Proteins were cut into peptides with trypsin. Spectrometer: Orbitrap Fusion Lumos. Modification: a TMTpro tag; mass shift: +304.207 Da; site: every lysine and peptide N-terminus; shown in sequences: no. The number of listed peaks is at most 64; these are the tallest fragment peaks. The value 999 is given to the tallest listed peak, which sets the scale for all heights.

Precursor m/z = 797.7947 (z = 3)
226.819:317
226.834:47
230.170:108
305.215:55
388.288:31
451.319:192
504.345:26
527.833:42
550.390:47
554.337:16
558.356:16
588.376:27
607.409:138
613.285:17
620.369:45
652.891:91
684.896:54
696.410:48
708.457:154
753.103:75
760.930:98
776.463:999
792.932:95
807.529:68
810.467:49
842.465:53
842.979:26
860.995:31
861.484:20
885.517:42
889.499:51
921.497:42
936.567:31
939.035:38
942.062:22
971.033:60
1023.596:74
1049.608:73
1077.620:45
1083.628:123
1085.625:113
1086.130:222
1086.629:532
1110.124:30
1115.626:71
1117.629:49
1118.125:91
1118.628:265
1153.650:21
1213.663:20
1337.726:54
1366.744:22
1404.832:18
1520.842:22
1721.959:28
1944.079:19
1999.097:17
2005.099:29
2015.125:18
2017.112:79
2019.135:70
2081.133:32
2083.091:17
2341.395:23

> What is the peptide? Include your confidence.
GM(+15.99)LKGQESEVTGVK
Est. probability: 0.99
Alternative assignments: nothing close

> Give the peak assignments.
  776.463 precursor-CH4SO+++
  451.319 y1
  708.457 y4
  607.409 y3
  792.932 b9++
  1023.596 y7
  807.529 y5
  971.033 b13++
  305.215 tag ion
  1337.726 y10
  684.896 b7++
  842.465 b10++
  550.390 y2
  620.369 b6++
  885.517 y11++
  527.833 b4++
  921.497 b12++
  936.567 y6
  942.062 y12++
  558.356 b3-CH4SO

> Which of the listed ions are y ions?
y1, y2, y3, y4, y5, y6, y7, y10, y11 and y12.

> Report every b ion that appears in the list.
b4, b6, b7, b9, b10, b12 and b13.